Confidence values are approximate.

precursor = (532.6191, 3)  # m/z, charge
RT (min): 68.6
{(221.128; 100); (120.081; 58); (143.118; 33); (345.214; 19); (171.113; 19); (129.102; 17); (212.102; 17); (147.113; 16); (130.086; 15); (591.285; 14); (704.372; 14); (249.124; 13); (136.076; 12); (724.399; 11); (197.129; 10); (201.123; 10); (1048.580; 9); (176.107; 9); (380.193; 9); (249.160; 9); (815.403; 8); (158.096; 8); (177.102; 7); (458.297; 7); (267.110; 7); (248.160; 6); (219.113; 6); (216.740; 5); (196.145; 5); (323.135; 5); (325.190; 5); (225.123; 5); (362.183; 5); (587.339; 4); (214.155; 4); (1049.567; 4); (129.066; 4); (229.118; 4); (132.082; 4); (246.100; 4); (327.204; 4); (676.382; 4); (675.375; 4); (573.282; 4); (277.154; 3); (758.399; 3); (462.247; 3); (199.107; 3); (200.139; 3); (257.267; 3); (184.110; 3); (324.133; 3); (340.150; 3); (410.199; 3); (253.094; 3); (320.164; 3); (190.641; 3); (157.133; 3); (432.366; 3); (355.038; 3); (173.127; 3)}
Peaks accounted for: 147.113 y1, 248.160 y2, 345.214 y3, 458.297 y4, 587.339 y5, 724.399 y6, 1048.580 y9, 249.124 b2, 320.164 b3, 129.102 y1-H2O, 130.086 y1-NH3, 327.204 y3-H2O, 221.128 a2, 143.118 internal AV-CO, 171.113 internal AV, 184.110 internal PN-CO, 199.107 internal PT, 201.123 internal VE-CO, 212.102 internal PN, 219.113 internal FA, 229.118 internal VE, 267.110 internal HE, 325.190 internal PNI, 362.183 internal IHE-H2O, 380.193 internal IHE, 462.247 internal PNIH, 591.285 internal PNIHE, 704.372 internal PNIHEL, 120.081 imm(F)
Proposed peptide: TFAVEPNIHELPTK
Estimated probability: 99%
Next best: -
Modified residues: none; Formula: C73H114N18O22; Theoretical neutral mass: 1594.8355 Da; Share of listed intensity explained: 74%; Bond coverage: 9 of 13; Protein match: UDP-N-acetyl-D-mannosamine dehydrogenase (rffD, B4F1W0); Organism: Proteus mirabilis; Order taken from the database: T1-F2, V4-E5, P6-I8

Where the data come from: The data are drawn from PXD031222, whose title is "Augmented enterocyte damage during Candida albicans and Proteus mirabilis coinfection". Species listed for the study: Candida albicans and Proteus mirabilis HI4320. Sample conditions: strain: HI4320; medium: KBM cell culture medium; treatment: none (unconditioned medium); time: 5 h. Proteins were digested with trypsin. The mass spectrometer used for acquisition was Q Exactive HF.